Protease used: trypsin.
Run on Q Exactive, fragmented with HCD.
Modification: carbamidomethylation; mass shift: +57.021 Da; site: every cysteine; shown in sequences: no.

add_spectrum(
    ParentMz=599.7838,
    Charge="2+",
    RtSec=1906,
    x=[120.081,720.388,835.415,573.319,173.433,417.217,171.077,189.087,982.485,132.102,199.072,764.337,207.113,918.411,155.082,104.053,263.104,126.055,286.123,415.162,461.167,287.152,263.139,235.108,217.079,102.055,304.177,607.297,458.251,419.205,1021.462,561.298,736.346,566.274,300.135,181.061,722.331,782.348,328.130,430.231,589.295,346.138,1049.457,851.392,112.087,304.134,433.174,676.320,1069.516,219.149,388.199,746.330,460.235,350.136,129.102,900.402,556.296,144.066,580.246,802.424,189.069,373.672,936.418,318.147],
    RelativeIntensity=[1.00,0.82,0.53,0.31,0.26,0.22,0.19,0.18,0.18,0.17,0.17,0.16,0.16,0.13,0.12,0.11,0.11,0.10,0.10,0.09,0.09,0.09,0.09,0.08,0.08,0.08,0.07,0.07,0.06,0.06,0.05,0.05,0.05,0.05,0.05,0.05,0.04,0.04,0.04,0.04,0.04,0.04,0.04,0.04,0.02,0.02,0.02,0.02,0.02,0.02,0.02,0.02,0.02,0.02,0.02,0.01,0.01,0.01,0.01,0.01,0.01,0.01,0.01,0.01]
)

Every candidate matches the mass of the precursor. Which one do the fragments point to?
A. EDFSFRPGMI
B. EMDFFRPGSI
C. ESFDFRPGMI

C
Number of matched b and y ions: 8 for A, 2 for B and 11 for C.

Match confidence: near certain
Identified fragments: 102.055 a1, 104.053 M immonium, 112.087 R-NH3 immonium, 120.081 F immonium, 132.102 y1, 155.082 internal-PG, 189.069 internal-GM, 189.087 a2, 199.072 b2-H2O, 207.113 internal-SF-CO, 217.079 b2, 235.108 internal-SF, 263.104 internal-FD, 263.139 y2, 286.123 internal-PGM, 304.177 internal-FR, 346.138 b3-H2O, 350.136 internal-SFD, 417.217 y4, 419.205 internal-DFR, 458.251 internal-FRPG, 461.167 b4-H2O, 556.296 y5-NH3, 566.274 internal-FDFR, 573.319 y5, 720.388 y6, 764.337 b6-H2O, 782.348 b6, 835.415 y7, 918.411 b8-H2O, 936.418 b8, 982.485 y8, 1049.457 b9-H2O, 1069.516 y9